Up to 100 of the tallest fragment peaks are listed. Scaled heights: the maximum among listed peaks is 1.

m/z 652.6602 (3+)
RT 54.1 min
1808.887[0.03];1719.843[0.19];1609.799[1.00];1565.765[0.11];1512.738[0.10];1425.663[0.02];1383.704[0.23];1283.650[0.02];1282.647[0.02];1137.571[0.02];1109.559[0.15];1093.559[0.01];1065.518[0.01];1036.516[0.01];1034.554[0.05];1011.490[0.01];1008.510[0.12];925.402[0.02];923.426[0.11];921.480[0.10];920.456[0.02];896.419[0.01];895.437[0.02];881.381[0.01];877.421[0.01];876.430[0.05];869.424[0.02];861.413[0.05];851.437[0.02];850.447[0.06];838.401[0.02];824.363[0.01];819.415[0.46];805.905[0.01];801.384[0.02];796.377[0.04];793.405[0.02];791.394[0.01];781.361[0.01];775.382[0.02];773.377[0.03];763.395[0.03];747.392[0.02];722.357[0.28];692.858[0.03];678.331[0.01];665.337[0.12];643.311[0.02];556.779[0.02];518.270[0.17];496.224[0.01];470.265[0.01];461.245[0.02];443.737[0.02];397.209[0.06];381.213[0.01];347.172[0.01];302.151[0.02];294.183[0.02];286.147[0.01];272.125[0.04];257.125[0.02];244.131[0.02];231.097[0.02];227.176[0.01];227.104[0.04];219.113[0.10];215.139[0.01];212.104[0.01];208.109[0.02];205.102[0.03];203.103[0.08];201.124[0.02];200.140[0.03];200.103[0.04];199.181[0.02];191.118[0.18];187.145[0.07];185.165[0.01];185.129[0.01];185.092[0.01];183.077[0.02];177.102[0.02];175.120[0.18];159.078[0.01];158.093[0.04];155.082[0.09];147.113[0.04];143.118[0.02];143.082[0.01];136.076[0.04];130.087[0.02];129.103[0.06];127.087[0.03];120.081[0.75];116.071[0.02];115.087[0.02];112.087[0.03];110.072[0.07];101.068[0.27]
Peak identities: -
Possible identities: none found

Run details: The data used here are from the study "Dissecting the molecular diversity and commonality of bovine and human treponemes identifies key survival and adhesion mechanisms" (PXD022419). The sample: material: cell pellet. Proteins were digested with trypsin. Instrument for these spectra: Q Exactive.